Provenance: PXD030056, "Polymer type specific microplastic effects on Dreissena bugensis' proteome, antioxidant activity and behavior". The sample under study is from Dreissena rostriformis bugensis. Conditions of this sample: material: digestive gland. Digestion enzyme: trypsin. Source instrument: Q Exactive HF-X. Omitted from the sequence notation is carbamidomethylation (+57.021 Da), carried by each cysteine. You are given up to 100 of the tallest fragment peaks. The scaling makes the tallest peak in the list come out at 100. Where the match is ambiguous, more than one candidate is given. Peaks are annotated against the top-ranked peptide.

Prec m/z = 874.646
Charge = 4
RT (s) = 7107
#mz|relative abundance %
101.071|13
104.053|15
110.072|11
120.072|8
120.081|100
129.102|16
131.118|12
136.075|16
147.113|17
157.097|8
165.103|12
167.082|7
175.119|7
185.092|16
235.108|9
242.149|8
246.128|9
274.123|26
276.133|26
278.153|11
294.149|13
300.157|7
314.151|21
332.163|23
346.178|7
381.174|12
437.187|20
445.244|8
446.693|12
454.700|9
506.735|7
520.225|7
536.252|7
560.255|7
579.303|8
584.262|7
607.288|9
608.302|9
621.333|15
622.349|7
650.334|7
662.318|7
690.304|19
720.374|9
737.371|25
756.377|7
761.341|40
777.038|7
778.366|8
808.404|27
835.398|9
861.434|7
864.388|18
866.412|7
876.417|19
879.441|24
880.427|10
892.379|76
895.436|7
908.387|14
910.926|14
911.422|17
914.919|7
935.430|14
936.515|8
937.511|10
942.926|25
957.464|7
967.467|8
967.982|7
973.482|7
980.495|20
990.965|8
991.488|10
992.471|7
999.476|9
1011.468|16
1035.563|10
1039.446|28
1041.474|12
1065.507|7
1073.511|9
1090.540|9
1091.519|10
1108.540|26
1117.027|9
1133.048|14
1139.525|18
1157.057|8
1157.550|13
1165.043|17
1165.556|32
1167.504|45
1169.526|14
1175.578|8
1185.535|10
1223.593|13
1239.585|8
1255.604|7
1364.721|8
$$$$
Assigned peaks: none made
Suggested sequence: none found
Neutral mass: 3494.555 Da